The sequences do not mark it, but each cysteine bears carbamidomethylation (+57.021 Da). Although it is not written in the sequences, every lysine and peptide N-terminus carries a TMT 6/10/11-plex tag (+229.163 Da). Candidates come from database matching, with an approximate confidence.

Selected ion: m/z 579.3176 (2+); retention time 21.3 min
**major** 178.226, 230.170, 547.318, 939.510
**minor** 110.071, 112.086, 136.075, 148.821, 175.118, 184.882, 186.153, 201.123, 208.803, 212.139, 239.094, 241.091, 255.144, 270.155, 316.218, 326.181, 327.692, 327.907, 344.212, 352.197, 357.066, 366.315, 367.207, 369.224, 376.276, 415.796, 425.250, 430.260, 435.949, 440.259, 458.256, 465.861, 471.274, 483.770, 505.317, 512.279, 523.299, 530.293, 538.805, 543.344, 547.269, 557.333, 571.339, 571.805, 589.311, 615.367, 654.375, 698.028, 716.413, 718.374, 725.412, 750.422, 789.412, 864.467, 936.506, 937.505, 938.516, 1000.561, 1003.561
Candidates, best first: {"NNLM(ox)APPR": "90%"}
Mods: oxidation on M4
Matched intensity: 58%
Bond coverage: 6 of 7
Measured neutral mass: 1156.621 Da
Matched peaks: immonium R-NH3 = 112.086 | y1 = 175.118 | whole tag = 230.170 | y2-NH3 = 255.144 | a1 = 316.218 | b1 = 344.212 | y3-NH3 = 352.197 | y3 = 369.224 | a2 = 430.260 | y4 = 440.259 | b2 = 458.256 | y5-CH4SO = 523.299 | a3 = 543.344 | p-CH4SO++ = 547.318 | b3 = 571.339 | b4-CH4SO = 654.375 | b4 = 718.374 | b5-CH4SO = 725.412 | y7-CH4SO = 750.422 | b5 = 789.412

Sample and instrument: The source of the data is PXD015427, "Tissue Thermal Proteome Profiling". Biological source: Rattus norvegicus. Protease for the digest: trypsin. Acquisition: HCD on Q Exactive.